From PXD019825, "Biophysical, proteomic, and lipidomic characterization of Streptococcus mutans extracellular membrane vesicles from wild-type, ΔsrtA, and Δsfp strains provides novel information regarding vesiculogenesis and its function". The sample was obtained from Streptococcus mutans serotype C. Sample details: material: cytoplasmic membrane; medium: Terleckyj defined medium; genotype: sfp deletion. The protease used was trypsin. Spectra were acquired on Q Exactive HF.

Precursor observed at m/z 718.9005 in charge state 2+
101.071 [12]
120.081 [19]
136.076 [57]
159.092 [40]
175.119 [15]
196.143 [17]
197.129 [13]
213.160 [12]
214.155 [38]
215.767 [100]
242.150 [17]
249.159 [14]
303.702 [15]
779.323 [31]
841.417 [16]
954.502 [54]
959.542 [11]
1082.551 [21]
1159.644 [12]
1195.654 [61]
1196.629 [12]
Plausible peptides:
1. QILQLFQEYVR (99%)
Theoretical neutral mass: 1435.7823 Da
Precursor mass error: +2.8 ppm
Share of listed intensity explained: 53%
Precursor neutral mass: 1435.786 Da
Residues the ladder does not order: Q1-I2, F6-V10
Assignments:
175.119 y1+
841.417 y6+
954.502 y7+
1082.551 y8+
1195.654 y9+
242.150 b2+
101.071 a1+
214.155 a2+
120.081 imm(F)
136.076 imm(Y)